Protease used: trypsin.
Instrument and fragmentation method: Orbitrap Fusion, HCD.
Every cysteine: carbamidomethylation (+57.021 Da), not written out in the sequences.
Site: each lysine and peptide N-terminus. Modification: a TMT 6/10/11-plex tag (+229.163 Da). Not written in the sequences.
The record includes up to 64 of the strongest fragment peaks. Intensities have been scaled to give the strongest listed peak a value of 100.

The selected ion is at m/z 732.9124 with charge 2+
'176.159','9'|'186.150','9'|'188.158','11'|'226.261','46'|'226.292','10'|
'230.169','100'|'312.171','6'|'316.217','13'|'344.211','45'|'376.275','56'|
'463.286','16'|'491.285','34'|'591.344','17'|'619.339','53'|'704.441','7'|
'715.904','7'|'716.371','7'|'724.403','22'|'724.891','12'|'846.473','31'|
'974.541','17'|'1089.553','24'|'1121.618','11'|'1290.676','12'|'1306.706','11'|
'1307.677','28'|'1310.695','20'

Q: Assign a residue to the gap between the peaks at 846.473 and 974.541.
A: gap=128.068; residue=glutamine (Q); residue mass=128.059

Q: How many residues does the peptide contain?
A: 8 amino acid residues.

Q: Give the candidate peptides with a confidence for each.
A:
1) NFQLNQDK (0.99)

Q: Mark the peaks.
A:
230.169  intact tag
316.217  a1
344.211  b1
376.275  y1
463.286  a2
491.285  b2
591.344  a3
619.339  b3
716.371  y4-NH3
724.403  p-NH3++
846.473  b5
974.541  b6
1089.553  b7
1121.618  y7

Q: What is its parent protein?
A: Proteasome maturation protein (POMP, Q9Y244), residues 54 to 61.